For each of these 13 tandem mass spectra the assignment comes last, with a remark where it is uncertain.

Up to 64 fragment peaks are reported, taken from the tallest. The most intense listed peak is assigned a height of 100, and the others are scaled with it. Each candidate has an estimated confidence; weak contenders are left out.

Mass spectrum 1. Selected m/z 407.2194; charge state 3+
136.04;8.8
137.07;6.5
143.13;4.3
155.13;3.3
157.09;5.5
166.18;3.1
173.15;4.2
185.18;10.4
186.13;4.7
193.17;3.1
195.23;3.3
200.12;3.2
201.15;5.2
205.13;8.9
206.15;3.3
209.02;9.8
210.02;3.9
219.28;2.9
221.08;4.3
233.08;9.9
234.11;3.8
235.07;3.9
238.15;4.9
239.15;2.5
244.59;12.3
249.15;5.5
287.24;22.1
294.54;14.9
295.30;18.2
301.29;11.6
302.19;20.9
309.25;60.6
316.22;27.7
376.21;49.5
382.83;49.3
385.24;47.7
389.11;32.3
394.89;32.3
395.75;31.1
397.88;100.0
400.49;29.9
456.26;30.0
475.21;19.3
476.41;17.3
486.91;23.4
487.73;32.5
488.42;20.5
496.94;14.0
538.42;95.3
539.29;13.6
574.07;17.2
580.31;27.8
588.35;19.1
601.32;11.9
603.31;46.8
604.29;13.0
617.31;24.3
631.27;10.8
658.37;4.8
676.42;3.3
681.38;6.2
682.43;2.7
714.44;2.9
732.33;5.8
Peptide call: R[Label:13C(6)15N(4)]LHAEFAAER[Label:13C(6)15N(4)], almost certain
Neutral mass: 1218.636 Da
Ion assignments: 185.18 y1 | 193.17 y3²⁺ | 244.59 b4²⁺ | 302.19 y5²⁺ | 309.25 b5²⁺ | 382.83 b6²⁺ | 385.24 y3 | 456.26 y4 | 488.42 b4 | 603.31 y5 | 604.29 y5+i | 617.31 b5 | 732.33 y6

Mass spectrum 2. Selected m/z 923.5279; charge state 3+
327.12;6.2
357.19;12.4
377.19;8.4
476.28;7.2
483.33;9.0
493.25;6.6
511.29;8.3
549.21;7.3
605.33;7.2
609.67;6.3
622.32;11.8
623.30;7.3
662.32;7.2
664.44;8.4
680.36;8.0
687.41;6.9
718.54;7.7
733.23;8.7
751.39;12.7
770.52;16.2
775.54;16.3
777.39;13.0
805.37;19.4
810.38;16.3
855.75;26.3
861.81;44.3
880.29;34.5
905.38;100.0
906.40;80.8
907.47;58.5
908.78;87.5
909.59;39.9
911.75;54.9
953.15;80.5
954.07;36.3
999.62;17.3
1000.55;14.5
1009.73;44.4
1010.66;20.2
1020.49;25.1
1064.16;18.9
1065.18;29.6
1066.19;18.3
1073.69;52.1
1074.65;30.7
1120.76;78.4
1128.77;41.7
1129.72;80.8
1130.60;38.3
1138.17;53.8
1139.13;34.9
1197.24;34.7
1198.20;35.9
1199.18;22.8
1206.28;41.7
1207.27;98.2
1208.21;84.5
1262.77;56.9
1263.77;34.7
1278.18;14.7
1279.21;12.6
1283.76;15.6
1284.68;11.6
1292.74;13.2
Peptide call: no confident match
Neutral mass: 2767.562 Da

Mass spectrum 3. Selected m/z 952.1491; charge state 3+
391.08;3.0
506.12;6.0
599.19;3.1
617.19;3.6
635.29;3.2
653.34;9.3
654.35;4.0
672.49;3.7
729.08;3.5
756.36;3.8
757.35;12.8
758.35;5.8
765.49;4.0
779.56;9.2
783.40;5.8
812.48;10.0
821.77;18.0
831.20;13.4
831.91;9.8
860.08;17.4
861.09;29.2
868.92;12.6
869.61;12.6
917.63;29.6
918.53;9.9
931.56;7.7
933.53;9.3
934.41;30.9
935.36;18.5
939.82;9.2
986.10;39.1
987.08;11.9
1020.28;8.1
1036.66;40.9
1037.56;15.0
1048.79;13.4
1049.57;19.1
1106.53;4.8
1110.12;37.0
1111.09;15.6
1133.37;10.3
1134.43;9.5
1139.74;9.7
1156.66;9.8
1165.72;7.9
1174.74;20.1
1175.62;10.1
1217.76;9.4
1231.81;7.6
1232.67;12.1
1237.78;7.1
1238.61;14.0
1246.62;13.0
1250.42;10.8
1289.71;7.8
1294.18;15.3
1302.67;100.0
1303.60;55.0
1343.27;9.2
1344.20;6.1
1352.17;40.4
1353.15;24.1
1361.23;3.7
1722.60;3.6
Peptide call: unknown
Neutral mass: 2853.425 Da

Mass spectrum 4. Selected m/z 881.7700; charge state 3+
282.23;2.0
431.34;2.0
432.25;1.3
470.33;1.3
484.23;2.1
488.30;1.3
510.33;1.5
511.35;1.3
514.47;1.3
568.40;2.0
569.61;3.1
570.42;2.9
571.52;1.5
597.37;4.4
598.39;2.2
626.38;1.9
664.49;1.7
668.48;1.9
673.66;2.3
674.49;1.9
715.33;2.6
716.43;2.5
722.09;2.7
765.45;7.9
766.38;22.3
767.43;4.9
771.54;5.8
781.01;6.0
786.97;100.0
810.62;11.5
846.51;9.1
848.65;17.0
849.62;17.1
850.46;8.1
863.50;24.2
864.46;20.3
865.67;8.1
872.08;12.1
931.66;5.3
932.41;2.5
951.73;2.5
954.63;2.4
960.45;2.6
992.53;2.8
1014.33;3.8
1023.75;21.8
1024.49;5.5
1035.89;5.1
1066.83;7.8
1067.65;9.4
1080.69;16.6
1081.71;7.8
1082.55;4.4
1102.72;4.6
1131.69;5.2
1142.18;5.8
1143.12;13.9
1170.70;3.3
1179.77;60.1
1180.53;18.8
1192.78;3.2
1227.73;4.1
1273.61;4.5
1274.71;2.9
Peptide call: no reliable match
Neutral mass: 2642.288 Da

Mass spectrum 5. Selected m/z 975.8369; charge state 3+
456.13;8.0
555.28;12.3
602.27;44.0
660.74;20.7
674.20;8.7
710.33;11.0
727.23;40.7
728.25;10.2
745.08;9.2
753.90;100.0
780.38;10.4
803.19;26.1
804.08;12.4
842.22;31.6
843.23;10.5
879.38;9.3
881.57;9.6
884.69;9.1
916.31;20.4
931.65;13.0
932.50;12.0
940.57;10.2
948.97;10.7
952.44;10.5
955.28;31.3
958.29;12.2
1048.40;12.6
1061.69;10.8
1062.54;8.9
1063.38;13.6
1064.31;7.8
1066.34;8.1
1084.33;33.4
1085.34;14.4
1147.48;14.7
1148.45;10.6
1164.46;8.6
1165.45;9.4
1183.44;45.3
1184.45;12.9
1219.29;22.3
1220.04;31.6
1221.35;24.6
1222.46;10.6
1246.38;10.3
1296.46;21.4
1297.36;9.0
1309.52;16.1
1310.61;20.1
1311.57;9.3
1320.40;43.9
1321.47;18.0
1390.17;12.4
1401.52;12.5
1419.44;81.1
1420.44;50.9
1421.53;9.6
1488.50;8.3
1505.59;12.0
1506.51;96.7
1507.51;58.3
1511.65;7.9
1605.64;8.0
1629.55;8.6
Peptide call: none found
Neutral mass: 2924.489 Da

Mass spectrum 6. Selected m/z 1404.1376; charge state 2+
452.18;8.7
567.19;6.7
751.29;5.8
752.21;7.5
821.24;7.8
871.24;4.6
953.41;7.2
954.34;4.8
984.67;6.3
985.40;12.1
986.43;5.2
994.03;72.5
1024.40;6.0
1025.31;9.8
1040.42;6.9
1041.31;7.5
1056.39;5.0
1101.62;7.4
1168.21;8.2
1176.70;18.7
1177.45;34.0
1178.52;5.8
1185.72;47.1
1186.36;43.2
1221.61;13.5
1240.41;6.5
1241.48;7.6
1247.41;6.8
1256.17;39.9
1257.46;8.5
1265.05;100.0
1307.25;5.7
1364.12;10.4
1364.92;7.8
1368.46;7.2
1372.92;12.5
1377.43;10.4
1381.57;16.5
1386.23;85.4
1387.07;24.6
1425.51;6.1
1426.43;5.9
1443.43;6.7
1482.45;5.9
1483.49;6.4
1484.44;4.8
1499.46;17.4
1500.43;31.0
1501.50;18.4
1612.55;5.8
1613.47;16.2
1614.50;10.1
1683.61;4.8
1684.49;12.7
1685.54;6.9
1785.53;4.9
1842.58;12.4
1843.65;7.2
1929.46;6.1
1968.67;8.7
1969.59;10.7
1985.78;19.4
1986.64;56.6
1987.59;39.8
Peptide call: unknown
Neutral mass: 2806.261 Da

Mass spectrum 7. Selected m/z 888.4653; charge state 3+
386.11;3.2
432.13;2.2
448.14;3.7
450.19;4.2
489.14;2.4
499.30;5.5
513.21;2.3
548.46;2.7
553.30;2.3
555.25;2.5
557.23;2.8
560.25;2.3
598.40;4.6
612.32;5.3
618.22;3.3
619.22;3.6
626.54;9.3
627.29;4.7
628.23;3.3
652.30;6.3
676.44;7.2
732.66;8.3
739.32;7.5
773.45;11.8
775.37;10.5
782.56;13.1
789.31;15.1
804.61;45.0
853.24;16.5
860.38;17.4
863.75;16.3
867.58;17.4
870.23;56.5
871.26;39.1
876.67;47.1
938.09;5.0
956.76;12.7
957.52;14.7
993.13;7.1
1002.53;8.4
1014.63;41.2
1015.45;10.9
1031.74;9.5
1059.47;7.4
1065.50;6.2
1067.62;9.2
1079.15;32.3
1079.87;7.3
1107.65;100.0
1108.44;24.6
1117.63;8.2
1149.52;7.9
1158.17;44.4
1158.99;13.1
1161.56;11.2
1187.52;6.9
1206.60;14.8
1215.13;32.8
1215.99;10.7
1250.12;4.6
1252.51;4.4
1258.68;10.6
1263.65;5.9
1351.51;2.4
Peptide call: FSNTGEDWYVLVGVAK[Carbamidomethyl]DLILNPR, about even; FSNTGEDWYVLVGVAKD[Carbamidomethyl]LILNPR, less likely
Neutral mass: 2662.374 Da
Ion assignments (first sequence): 386.11 y3 | 432.13 b4-H2O | 450.19 b4 | 499.30 y4 | 598.40 y10²⁺ | 612.32 y5 | 619.22 b6-NH3 | 676.44 y12²⁺ | 773.45 y14-H2O²⁺ | 775.37 b14-H2O²⁺ | 782.56 y14²⁺ | 957.52 y16²⁺ | 1014.63 y17²⁺ | 1079.15 y18²⁺ | 1107.65 y19²⁺ | 1158.17 y20²⁺ | 1206.60 y21-NH3²⁺ or y21-H2O²⁺ | 1215.13 y21²⁺ | 1258.68 y22²⁺

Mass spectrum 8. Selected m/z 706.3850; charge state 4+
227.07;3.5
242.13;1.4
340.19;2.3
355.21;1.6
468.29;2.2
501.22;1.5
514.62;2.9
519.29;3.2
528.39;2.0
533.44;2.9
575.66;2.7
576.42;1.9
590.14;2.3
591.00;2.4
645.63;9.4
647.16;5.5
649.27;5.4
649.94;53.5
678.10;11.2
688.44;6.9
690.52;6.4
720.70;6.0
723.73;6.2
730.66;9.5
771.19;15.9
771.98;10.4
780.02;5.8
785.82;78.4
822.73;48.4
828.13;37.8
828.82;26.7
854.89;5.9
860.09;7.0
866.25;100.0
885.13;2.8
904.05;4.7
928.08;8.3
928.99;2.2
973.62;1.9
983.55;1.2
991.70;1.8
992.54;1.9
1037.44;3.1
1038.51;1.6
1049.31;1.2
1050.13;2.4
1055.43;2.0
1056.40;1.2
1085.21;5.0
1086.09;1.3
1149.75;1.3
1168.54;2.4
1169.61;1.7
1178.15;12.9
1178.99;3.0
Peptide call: LLLQGEADQSLLTFIDK[Label:2H(4)]AM[Oxidation]HGELQK[Label:2H(4)], almost certain
Neutral mass: 2821.511 Da
Ion assignments: 227.07 b2 | 340.19 b3 | 468.29 b4 | 533.44 y9²⁺ | 590.14 y15³⁺ | 591.00 y10²⁺ | 771.19 y13²⁺ | 785.82 y21³⁺ | 828.13 y14²⁺ | 828.82 y22³⁺ | 866.25 y23³⁺ | 904.05 y24³⁺ | 928.08 y16²⁺ | 1037.44 b10-H2O | 1038.51 b10-H2O+i | 1055.43 b10 | 1056.40 b10+i | 1085.21 y19²⁺ | 1168.54 b11 | 1169.61 b11+i | 1178.15 y21²⁺

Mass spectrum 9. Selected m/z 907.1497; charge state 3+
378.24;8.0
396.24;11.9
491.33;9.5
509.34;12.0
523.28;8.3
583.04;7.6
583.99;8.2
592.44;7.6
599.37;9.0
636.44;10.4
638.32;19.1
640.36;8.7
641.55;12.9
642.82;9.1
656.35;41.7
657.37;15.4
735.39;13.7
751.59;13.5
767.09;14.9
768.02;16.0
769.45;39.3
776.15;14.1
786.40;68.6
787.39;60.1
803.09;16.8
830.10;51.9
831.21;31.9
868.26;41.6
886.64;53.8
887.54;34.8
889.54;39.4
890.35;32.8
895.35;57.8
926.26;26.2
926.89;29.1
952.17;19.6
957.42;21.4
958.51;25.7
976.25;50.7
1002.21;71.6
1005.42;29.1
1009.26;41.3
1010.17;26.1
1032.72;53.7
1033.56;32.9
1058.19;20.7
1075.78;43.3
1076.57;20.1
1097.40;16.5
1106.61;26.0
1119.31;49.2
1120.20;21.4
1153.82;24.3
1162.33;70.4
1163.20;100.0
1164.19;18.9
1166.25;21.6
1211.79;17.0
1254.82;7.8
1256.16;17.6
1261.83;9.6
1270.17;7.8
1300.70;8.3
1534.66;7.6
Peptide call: LDTLC[Carbamidomethyl]DLYETLTITQAVIFINTR[Label:13C(6)], highly likely; LDTLC[Carbamidomethyl]DLYETLTITQAVIFLNTR[Label:13C(6)], less likely
Neutral mass: 2718.427 Da
Ion assignments (first sequence): 396.24 y3 | 509.34 y4 | 638.32 y5-H2O | 641.55 y11²⁺ | 656.35 y5 | 657.37 y5+i | 769.45 y6 | 776.15 b13²⁺ | 868.26 y7 | 926.89 b16²⁺ | 976.25 b17²⁺ | 1032.72 b18²⁺ | 1153.82 b20-H2O²⁺ | 1162.33 b20²⁺ | 1270.17 b22²⁺

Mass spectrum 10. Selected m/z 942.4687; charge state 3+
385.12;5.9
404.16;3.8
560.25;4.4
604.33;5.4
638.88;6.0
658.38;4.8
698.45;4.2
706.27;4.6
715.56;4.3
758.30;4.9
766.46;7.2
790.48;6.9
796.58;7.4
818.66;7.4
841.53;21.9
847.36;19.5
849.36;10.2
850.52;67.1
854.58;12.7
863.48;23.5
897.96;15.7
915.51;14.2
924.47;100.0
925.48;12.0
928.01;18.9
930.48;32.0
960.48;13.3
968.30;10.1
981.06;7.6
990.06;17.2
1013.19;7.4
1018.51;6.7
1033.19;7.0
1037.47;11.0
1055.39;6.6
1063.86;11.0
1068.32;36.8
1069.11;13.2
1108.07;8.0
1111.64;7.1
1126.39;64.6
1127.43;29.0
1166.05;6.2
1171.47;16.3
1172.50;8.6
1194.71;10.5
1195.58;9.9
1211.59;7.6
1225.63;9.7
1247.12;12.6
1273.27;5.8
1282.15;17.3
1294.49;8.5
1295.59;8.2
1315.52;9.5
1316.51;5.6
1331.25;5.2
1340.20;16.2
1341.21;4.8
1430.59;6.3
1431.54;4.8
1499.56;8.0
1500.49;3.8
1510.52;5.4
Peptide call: YVLTGRYDSAPATDGSGT[Dehydrated]ALGWTVAWK, about even; YVLTGRYDSAPATDGS[Dehydrated]GTALGWTVAWK, less likely; YVLTGRYDSAPATD[Dehydrated]GSGTALGWTVAWK, less likely
Neutral mass: 2824.384 Da
Ion assignments (first sequence): 404.16 y3 | 604.33 y5 | 658.38 y13²⁺ | 698.45 b13²⁺ | 766.46 y15²⁺ | 790.48 y6 | 841.53 y17-H2O²⁺ | 847.36 y7 | 850.52 y17²⁺ | 897.96 b18²⁺ | 924.47 b19-H2O²⁺ | 960.48 y8 | 968.30 b8 | 981.06 b20-H2O²⁺ | 990.06 b20²⁺ | 1018.51 b21²⁺ | 1037.47 b9-H2O | 1055.39 b9 | 1068.32 y21²⁺ | 1111.64 b22²⁺ | 1126.39 b10 | 1127.43 b10+i | 1166.05 y23-H2O²⁺ | 1171.47 y11 | 1172.50 y11+i | 1211.59 b24²⁺ | 1225.63 y24²⁺ | 1247.12 b25²⁺ | 1282.15 y25²⁺ | 1294.49 b12 | 1295.59 b12+i | 1315.52 y13 | 1316.51 y13+i | 1340.20 b26²⁺ | 1430.59 y14 | 1431.54 y14+i | 1510.52 b14

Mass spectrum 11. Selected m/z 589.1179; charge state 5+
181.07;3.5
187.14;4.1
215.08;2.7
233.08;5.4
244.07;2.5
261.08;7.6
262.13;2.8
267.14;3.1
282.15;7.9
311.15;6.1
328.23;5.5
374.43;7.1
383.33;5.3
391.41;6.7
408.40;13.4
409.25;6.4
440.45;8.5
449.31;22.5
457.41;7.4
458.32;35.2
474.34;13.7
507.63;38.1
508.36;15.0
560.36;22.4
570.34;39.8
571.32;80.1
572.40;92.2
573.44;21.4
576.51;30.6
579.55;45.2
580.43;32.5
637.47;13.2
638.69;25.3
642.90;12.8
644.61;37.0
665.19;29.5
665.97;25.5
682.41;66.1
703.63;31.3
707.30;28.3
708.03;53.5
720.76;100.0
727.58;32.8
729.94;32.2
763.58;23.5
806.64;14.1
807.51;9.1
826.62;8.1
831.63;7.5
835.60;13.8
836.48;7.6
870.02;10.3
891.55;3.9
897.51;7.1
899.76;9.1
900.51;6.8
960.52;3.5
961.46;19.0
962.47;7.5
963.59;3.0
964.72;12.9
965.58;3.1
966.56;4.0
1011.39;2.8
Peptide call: unassigned
Neutral mass: 2940.553 Da

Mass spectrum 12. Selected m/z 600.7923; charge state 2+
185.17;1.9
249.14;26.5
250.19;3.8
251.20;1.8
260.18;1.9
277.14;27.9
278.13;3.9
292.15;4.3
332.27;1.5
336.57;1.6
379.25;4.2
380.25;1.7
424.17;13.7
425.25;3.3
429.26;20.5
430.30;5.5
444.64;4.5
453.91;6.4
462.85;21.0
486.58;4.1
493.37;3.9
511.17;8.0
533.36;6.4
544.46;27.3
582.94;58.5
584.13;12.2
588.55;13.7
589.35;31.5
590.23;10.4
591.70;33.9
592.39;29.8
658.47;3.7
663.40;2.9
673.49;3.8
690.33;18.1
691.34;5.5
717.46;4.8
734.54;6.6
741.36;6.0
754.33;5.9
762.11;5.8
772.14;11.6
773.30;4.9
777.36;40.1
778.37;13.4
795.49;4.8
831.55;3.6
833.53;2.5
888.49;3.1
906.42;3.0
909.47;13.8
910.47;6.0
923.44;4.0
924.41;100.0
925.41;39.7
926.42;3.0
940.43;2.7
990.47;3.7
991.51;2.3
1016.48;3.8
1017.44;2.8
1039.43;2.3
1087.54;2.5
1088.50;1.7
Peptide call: LYFSTC[Carbamidomethyl]PFR[Label:13C(6)15N(4)], almost certain
Neutral mass: 1199.570 Da
Ion assignments: 185.17 y1 | 249.14 a2 | 277.14 b2 | 332.27 y2 | 424.17 b3 | 425.25 b3+i | 429.26 y3 | 430.30 y3+i | 462.85 y7²⁺ | 493.37 b4-H2O | 511.17 b4 | 544.46 y8²⁺ | 589.35 y4 | 590.23 y4+i | 591.70 parent-H2O²⁺ | 690.33 y5 | 691.34 y5+i | 754.33 b6-H2O | 777.36 y6 | 778.37 y6+i | 906.42 y7-H2O | 924.41 y7 | 925.41 y7+i | 1016.48 b8 | 1017.44 b8+i | 1087.54 y8 | 1088.50 y8+i

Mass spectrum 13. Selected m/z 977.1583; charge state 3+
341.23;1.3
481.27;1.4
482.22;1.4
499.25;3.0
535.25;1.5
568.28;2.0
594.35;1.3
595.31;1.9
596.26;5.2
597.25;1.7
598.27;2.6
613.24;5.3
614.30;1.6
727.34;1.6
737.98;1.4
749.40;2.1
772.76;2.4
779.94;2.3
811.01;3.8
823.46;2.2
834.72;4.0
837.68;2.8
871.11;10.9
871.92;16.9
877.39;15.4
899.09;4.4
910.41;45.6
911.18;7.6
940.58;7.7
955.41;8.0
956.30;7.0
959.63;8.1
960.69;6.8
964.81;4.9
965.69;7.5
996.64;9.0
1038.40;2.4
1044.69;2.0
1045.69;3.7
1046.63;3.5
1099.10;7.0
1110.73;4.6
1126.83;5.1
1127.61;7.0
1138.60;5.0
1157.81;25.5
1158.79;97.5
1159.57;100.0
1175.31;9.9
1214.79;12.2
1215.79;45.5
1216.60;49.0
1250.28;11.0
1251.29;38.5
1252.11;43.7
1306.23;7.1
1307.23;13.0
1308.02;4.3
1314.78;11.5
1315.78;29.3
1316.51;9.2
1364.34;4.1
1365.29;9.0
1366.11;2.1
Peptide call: SLVQANPEVAMDSIIHM[Oxidation]TQHISPTQR[Label:13C(6)15N(4)], more likely than not; SLVQANPEVAM[Oxidation]DSIIHMTQHISPTQR[Label:13C(6)15N(4)], less likely
Neutral mass: 2928.453 Da
Ion assignments (first sequence): 499.25 b5 | 596.26 b6-NH3 | 597.25 b6-NH3+i | 598.27 y5 | 613.24 b6 | 614.30 b6+i | 877.39 y23³⁺ | 910.41 y24³⁺ or a9 | 959.63 y8-NH3 | 996.64 y17²⁺ | 1110.73 y19²⁺ | 1157.81 b21-H2O²⁺ | 1158.79 y20²⁺ | 1215.79 y21²⁺ | 1252.11 y22²⁺ | 1315.78 y23²⁺ | 1364.34 b25-H2O²⁺ | 1365.29 y24²⁺

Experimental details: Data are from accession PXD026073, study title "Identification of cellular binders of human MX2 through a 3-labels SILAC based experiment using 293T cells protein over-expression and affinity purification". The sample derives from Homo sapiens. SILAC-labelled 293T cells transfected with tagged constructs; streptavidin affinity purification; pooled samples on SDS-PAGE, in-gel trypsin digestion; nanoLC C18 reversed phase, Orbitrap Velos Pro, data-dependent Top20 CID. The digestion used trypsin. The instrument used was LTQ Orbitrap Velos. Expect fragment mass errors of up to 0.5 m/z.